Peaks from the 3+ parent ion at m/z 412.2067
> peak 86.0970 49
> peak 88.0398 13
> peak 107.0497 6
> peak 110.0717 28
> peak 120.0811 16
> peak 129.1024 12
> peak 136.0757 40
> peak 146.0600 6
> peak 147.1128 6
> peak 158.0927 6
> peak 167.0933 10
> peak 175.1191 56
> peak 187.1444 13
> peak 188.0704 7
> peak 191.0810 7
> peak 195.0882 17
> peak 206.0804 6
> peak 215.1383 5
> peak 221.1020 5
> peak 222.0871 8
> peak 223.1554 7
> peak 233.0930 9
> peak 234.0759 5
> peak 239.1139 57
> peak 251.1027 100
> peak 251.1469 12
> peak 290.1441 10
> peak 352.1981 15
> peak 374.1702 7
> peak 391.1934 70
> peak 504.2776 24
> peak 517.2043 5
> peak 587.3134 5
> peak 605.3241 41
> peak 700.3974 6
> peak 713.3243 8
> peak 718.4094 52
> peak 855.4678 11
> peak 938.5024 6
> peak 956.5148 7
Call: DYTHLTITDR
Conf.: 99%
Mods: none | Elemental formula: C53H83N15O19 | Calculated mass: 1233.5990 Da | Share of listed intensity explained: 83% | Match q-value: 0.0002 | Organism: Verticillium dahliae | Stretches of unproven order: D1-Y2
Annotation: y1 (175.1191); y2 (290.1441); y3 (391.1934); y4 (504.2776); y5 (605.3241); y6 (718.4094); y7 (855.4678); y8 (956.5148); b4 (517.2043); y1-17 (158.0927); y3-17 (374.1702); y5-18 (587.3134); y6-18 (700.3974); y8-18 (938.5024); b6-18 (713.3243); a1 (88.0398); a2 (251.1027); int LT-28 (187.1444); int LT (215.1383); int TH-18 (221.1020); int TH (239.1139); int THL (352.1981); immonium L/I (86.0970); immonium H (110.0717); immonium Y (136.0757)

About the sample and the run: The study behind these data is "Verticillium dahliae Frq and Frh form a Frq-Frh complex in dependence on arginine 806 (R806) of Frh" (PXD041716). The sample is from Verticillium dahliae JR2. Mycelia grown 2 days in simulated xylem medium in light; GFP-trap pull-down; chloroform-methanol extraction; trypsin digestion with RapiGest; StageTip cleanup; LC-MS/MS on Q Exactive HF (HCD); MaxQuant/Perseus label-free analysis. Recorded for this sample: strain: JR2; material: mycelium; medium: simulated xylem medium; time: 2 days; extract: GFP pull-down eluate. Proteolysis was carried out with trypsin. The instrument used was Q Exactive HF. The peak lists were processed by MaxQuant, which moves fragments of known charge to their 1+ m/z.